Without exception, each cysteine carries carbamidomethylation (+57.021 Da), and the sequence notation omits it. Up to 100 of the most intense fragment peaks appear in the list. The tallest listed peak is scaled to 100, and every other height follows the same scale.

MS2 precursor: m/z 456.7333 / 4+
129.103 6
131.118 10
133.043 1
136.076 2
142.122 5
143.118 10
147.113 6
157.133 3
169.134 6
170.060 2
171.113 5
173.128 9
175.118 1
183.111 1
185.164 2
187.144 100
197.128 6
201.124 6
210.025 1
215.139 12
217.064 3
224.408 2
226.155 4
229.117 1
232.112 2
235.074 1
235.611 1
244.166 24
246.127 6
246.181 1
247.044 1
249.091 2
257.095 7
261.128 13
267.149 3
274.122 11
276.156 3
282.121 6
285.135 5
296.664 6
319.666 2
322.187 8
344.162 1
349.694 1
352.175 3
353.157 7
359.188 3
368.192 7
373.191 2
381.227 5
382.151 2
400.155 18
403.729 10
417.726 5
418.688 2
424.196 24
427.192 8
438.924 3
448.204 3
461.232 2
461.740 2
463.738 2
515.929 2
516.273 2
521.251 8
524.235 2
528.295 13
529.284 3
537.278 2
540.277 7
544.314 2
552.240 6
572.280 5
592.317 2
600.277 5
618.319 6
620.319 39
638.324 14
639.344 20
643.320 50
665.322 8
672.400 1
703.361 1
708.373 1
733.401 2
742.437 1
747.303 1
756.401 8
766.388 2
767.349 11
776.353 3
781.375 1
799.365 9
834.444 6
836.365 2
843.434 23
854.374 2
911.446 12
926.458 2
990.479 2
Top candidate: TISGHAAPVM(ox)SIDFHPK (confidence 0.99)
Elemental formula: C81H126N22O24S; Error: +0.3 ppm; Matched intensity: 54%; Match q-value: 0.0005
What each peak is: y1 147.11, y2 244.17, y3 381.23, y4 528.30, y5 643.32, y6 756.40, y7 843.43, y8 990.48, b2 215.14, b4 359.19, b7 638.32, b7++ 319.67, b8++ 368.19, b9 834.44, b9++ 417.73, y1-H2O 129.10, y2-H2O 226.16, b2-H2O 197.13, b7-H2O 620.32, a2 187.14, internal IS-CO 173.13, internal IS-H2O 183.11, internal IS 201.12, internal M(ox)S-H2O 217.06, internal ID 229.12, internal M(ox)S 235.07, internal SGH 282.12, internal FH 285.14, internal PVM(ox) 344.16, internal SGHA 353.16

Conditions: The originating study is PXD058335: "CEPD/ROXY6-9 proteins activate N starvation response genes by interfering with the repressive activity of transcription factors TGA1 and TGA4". The sample was sourced from Arabidopsis thaliana. Experimental condition: strain: Col-0; material: root; treatment: biotin 150 µM, 1 h; extract: streptavidin pull-down of biotinylated proteins. Digestion protease: trypsin. Acquisition was done on Q Exactive HF. Charge deconvolution was applied to those fragments whose charge was readable.